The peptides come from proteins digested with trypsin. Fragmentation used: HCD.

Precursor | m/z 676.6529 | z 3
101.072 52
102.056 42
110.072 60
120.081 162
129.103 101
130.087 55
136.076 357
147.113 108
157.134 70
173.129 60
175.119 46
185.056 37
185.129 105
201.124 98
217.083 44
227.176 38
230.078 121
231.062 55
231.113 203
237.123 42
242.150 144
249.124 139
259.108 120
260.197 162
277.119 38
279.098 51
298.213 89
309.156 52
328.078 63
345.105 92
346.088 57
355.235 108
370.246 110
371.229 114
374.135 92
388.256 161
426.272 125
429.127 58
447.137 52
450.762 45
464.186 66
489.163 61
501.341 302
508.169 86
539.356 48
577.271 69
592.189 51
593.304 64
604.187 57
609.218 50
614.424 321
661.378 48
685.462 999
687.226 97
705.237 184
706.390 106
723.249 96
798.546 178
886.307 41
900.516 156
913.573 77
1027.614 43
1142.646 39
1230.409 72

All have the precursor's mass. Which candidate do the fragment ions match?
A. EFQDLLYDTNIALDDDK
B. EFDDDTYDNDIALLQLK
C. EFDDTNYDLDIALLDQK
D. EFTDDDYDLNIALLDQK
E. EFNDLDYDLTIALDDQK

It is B, EFDDDTYDNDIALLQLK.

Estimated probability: 0.99
Ions assigned: 147.113 y1 +K, 260.197 y2 +L, 388.256 y3 +Q, 501.341 y4 +L, 614.424 y5 +L, 685.462 y6 +A, 798.546 y7 +I, 913.573 y8 +D, 1027.614 y9 +N, 1142.646 y10 +D, 277.119 b2 +EF, 723.249 b6, 886.307 b7 +Y, 1230.409 b10 +DND, 129.103 y1-H2O, 130.087 y1-NH3, 370.246 y3-H2O, 371.229 y3-NH3, 259.108 b2-H2O, 374.135 b3-H2O, 489.163 b4-H2O, 604.187 b5-H2O, 705.237 b6-H2O, 102.056 a1, 249.124 a2, 157.134 IA-CO internal, 185.129 IA internal, 217.083 DT internal, 227.176 LL internal, 230.078 DN internal, 231.062 DD internal, 242.150 LQ internal, 279.098 YD internal, 298.213 IAL internal, 345.105 DND internal, 346.088 DDD internal, 355.235 LLQ internal, 426.272 ALLQ internal, 447.137 DDDT internal, 508.169 YDND internal, 101.072 immonium Q, 120.081 immonium F, 136.076 immonium Y